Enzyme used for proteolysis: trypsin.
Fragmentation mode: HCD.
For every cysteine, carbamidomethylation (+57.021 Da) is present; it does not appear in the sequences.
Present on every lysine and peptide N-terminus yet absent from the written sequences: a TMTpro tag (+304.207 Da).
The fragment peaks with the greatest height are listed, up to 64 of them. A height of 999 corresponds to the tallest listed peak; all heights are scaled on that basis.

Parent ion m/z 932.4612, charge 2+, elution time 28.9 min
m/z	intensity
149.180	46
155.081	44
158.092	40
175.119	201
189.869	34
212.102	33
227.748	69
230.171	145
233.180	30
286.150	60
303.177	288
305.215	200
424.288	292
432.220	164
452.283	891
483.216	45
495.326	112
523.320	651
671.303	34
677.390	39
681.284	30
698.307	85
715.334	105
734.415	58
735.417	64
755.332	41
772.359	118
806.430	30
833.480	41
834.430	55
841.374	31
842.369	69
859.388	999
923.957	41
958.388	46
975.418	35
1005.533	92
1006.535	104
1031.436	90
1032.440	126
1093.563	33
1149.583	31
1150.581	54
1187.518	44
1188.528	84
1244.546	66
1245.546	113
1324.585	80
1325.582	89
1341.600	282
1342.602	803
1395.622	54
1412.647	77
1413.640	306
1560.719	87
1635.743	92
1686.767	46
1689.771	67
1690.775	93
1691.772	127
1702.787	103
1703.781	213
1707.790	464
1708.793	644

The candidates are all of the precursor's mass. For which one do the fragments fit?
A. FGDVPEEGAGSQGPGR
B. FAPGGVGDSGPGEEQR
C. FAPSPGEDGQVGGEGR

Result: B, FAPGGVGDSGPGEEQR.

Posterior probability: 0.99
Assignments: 175.119: y1, 303.177: y2, 432.220: y3, 715.334: y6, 772.359: y7, 859.388: y8, 1031.436: y10, 1187.518: y12, 1244.546: y13, 1341.600: y14, 671.303: y14²⁺, 1412.647: y15, 452.283: b1, 523.320: b2, 677.390: b4, 734.415: b5, 833.480: b6, 1005.533: b8, 1149.583: b10, 158.092: y1-NH3, 286.150: y2-NH3, 698.307: y6-NH3, 755.332: y7-NH3, 841.374: y8-H2O, 842.369: y8-NH3, 1324.585: y14-NH3, 1395.622: y15-NH3, 424.288: a1, 495.326: a2, 155.081: PG internal, 212.102: PGG internal, 483.216: PGGVGD internal, 305.215: cleaved tag, 1006.535: b8+i, 1325.582: y14-NH3+i